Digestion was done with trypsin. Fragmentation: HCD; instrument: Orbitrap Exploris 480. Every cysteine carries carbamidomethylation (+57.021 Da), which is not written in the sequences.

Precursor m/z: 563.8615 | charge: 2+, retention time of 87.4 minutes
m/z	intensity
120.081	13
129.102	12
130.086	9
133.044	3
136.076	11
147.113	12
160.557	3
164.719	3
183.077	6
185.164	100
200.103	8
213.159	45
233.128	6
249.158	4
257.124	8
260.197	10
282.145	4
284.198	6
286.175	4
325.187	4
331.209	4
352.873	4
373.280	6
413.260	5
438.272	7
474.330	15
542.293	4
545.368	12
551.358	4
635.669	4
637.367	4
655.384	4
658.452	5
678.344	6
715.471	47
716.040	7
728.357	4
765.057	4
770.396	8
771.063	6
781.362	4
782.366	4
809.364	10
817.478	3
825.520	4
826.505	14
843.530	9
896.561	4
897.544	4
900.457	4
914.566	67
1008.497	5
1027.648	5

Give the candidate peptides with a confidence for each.
VIAQGIATLLK (very high, 99%)

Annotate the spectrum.
147.113 = y1 +K; 260.197 = y2 +L; 373.280 = y3 +L; 474.330 = y4 +T; 545.368 = y5 +A; 658.452 = y6 +I; 715.471 = y7 +G; 843.530 = y8 +Q; 914.566 = y9 +A; 1027.648 = y10 +I; 213.159 = b2 +VI; 284.198 = b3 +A; 129.102 = y1-18; 130.086 = y1-17; 825.520 = y8-18; 826.505 = y8-17; 413.260 = y8-18^2+; 896.561 = y9-18; 897.544 = y9-17; 185.164 = a2; 200.103 = int AQ; 257.124 = int AQG; 286.175 = int IAT

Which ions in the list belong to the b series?
b2 and b3.